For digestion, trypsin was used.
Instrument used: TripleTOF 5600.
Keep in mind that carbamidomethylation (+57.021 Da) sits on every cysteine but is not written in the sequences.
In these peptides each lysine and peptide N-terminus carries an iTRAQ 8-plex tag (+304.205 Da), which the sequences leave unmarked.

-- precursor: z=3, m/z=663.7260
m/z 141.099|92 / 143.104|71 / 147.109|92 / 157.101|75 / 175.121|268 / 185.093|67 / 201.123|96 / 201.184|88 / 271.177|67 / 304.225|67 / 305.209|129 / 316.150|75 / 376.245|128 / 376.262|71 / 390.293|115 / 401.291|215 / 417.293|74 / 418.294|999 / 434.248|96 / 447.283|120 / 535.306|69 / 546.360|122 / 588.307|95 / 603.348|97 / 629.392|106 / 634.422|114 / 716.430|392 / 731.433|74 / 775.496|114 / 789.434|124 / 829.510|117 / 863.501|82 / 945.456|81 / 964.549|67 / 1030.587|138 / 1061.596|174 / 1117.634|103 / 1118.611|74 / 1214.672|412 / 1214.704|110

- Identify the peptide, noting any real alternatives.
  LPFLPSSNLSLDILR
Estimated confidence: 0.99

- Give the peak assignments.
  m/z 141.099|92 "?" / 143.104|71 "?" / 147.109|92 "?" / 157.101|75 "?" / 175.121|268 "y1" / 185.093|67 "int(PS)" / 201.123|96 "int(LS)" / 201.184|88 "?" / 271.177|67 "y2-NH3" / 304.225|67 "?" / 305.209|129 "?" / 316.150|75 "int(SLD)" / 376.245|128 "?" / 376.262|71 "?" / 390.293|115 "?" / 401.291|215 "y3" / 417.293|74 "?" / 418.294|999 "b1" / 434.248|96 "?" / 447.283|120 "?" / 535.306|69 "?" / 546.360|122 "?" / 588.307|95 "?" / 603.348|97 "?" / 629.392|106 "y5" / 634.422|114 "a3" / 716.430|392 "y6" / 731.433|74 "?" / 775.496|114 "b4" / 789.434|124 "?" / 829.510|117 "y7" / 863.501|82 "?" / 945.456|81 "?" / 964.549|67 "?" / 1030.587|138 "y9" / 1061.596|174 "?" / 1117.634|103 "y10" / 1118.611|74 "?" / 1214.672|412 "y11" / 1214.704|110 "?"